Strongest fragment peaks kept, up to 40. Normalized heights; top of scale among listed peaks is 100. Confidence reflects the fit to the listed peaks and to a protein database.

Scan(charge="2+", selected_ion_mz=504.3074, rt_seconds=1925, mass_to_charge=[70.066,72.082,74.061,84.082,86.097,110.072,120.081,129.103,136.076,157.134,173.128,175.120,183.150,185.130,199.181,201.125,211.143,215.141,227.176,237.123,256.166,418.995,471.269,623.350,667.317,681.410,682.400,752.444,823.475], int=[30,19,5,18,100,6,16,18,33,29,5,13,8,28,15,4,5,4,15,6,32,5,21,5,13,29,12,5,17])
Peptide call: AIAAPLPQAR - 99%
Modifications: none; Elemental formula: C45H78N14O12; Cleavages seen: 5 of 9; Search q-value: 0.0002; Source protein: Pyruvate dehydrogenase E1 component subunit alpha, mitochondrial (pdhA, Q54C70); Location: 344-353; Neutral mass: 1006.600 Da; Order taken from the database: A1-I2, P5-L6, P7-A9
Marked peaks: {"P immonium": 70.066, "L/I immonium": 86.097, "a2": 157.134, "y1": 175.120, "int PL-CO": 183.150, "b2": 185.130, "int PL": 211.143, "b3": 256.166, "y4": 471.269, "y6": 681.410, "y7": 752.444, "y8": 823.475}

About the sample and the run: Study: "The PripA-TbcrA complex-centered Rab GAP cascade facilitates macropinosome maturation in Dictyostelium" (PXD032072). The sample was taken from Dictyostelium discoideum. Protease: trypsin. Instrument and fragmentation method: Q Exactive, HCD.